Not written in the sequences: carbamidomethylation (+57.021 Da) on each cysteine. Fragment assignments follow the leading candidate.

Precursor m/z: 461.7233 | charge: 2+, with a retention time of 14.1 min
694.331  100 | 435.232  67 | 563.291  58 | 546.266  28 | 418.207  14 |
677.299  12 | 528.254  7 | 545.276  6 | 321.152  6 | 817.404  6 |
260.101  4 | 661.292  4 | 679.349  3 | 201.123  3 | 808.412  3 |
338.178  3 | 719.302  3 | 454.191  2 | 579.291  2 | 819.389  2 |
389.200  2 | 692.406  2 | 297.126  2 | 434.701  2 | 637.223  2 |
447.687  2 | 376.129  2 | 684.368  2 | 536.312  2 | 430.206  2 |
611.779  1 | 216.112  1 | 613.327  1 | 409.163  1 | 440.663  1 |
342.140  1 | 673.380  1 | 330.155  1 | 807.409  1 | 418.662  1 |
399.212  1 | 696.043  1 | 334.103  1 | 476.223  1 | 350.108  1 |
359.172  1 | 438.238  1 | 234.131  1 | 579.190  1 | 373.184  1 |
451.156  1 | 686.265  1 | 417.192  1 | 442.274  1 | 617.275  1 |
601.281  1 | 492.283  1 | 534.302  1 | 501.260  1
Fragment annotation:
mz,ion
201.123,a2
321.152,y2-NH3
338.178,y2
342.140,b3-H2O
418.207,y3-NH3
435.232,y3
545.276,y4-H2O
546.266,y4-NH3
563.291,y4
677.299,y5-NH3
694.331,y5
807.409,y6
Best candidate: DLMQPYR
Probability: 0.99
PTMs: none | Formula: C40H63N11O12S | Calculated mass: 921.4378 Da | Mass error: -6.3 ppm | Explained intensity: 78% | Observed mass: 921.432 Da | Termini: one end was not made by the enzyme

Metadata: The peptides come from proteins digested with trypsin. What were the spectra measured on? timsTOF Pro.